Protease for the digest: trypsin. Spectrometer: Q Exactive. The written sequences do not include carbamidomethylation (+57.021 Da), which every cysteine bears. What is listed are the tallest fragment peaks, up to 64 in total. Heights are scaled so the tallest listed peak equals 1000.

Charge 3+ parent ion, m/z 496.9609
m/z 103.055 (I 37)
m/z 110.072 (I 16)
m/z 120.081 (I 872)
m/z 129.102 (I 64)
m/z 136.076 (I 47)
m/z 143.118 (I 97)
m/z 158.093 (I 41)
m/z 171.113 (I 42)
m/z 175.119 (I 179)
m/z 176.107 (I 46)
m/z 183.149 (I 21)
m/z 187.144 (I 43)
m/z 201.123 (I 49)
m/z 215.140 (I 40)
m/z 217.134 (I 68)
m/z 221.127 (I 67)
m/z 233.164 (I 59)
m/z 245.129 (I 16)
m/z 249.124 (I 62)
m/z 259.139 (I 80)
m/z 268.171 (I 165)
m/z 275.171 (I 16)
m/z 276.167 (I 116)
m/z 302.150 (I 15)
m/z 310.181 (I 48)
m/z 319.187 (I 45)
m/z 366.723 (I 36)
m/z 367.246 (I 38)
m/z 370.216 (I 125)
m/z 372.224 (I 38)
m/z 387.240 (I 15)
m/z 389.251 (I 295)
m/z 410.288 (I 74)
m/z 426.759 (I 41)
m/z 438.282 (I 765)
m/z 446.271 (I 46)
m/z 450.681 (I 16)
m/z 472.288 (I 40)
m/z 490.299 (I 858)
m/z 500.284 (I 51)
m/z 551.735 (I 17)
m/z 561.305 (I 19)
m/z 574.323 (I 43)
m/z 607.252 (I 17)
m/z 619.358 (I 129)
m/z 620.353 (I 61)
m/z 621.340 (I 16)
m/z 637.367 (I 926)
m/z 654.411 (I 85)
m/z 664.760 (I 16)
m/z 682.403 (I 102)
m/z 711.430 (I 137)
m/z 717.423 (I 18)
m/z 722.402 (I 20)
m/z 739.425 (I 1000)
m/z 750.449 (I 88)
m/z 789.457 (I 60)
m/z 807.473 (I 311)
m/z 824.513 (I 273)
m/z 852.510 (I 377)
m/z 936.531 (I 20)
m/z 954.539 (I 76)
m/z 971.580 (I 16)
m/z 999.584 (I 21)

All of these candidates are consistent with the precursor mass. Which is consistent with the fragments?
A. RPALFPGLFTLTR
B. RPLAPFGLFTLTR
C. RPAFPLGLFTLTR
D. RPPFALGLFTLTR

The peptide is RPLAPFGLFTLTR (B). Matched b and y ions per candidate: 16 for A, 18 for B, 15 for C and 16 for D.

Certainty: 99%
Annotation:
739.43 b7
637.37 y5
120.08 immonium F
490.30 y4
438.28 b4
852.51 b8
807.47 y7
389.25 y3
824.51 a8
175.12 y1
268.17 b5^2
711.43 a7
619.36 y5-18
370.22 b7^2
276.17 y2
682.40 b6
143.12 int. GL-28
750.45 y6
654.41 a6
259.14 y2-17
954.54 y8
410.29 a4
217.13 int. PF-28
221.13 int. FT-28
249.12 int. FT
789.46 y7-18
310.18 y5-18^2
319.19 y5^2
187.14 int. TL-28
171.11 int. GL
426.76 b8^2
158.09 y1-17
215.14 int. TL
472.29 y4-18
372.22 y3-17
367.25 b3
366.72 y6-18^2
999.58 b9
936.53 y8-18
722.40 b7-17
245.13 int. PF
971.58 a9
302.15 int. PFG